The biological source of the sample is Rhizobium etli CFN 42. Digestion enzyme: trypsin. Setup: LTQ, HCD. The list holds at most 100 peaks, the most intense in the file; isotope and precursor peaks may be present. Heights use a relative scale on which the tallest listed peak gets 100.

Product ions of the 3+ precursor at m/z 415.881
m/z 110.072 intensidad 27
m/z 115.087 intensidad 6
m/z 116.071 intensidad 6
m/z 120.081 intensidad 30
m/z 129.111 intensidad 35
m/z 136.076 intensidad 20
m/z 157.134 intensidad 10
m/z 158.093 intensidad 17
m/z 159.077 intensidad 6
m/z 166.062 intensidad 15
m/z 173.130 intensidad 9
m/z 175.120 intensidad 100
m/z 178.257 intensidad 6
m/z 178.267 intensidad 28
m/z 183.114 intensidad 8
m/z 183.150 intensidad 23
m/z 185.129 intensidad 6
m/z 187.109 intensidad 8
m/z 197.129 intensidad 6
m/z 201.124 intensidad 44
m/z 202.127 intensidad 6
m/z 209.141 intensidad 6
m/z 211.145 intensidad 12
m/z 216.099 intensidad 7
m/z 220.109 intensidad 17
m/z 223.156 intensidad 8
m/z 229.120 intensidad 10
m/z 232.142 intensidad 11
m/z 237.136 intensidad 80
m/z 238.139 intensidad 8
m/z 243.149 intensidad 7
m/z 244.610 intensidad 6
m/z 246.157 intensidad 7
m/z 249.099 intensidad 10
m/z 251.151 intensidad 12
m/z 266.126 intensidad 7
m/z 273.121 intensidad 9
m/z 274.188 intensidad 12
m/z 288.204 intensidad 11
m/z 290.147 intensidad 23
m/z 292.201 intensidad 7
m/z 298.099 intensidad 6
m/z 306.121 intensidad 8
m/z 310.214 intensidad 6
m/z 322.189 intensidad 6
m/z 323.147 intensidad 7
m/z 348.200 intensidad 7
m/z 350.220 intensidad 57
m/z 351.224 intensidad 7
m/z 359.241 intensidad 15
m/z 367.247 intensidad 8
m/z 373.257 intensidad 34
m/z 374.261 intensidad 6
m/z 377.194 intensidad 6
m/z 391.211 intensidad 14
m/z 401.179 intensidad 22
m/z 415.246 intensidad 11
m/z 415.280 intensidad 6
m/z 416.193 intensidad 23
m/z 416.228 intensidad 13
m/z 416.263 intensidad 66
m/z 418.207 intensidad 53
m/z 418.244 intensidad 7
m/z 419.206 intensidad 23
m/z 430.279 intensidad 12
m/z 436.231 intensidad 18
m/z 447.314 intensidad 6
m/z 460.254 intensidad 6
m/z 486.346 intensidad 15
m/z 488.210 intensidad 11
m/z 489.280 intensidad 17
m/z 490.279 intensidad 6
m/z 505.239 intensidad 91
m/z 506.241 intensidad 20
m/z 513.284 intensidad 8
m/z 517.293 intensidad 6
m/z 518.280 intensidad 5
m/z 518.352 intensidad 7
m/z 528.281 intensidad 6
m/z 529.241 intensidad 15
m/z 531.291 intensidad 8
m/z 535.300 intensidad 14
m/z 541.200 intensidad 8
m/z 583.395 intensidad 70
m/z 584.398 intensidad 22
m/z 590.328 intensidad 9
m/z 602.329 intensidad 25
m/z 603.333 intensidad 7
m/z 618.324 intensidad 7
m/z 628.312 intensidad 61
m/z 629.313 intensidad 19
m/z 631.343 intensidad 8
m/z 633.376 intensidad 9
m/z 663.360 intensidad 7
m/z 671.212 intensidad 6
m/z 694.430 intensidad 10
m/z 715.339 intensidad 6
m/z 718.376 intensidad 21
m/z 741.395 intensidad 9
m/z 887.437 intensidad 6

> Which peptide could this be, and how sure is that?
VHIYDLSQDR
Conf.: 0.99

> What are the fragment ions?
110.072 [immonium H], 136.076 [immonium Y], 158.093 [y1-NH3], 173.130 [int. LS-CO], 175.120 [y1], 183.114 [int. LS-H2O], 201.124 [int. LS], 202.127 [int. LS iso1], 209.141 [a2], 216.099 [int. SQ], 223.156 [int. HI-CO], 229.120 [int. DL], 237.136 [b2], 238.139 [b2 iso1], 244.610 [y4-NH3++], 251.151 [int. HI], 273.121 [y2-NH3], 290.147 [y2], 350.220 [b3], 351.224 [b3 iso1], 401.179 [y3-NH3], 418.207 [y3], 419.206 [y3 iso1], 488.210 [y4-NH3], 505.239 [y4], 506.241 [y4 iso1], 513.284 [b4], 529.241 [int. HIYD], 618.324 [y5], 628.312 [b5], 629.313 [b5 iso1], 715.339 [y6-H2O], 741.395 [b6]
Probably co-isolated: QHGIVQPIVVR, 3+, precursor 415.92. Ions: 266.126 [b2], 274.188 [y2], 323.147 [b3], 373.257 [y3], 436.231 [b4], 486.346 [y4], 535.300 [b5], 583.395 [y5], 663.360 [b6]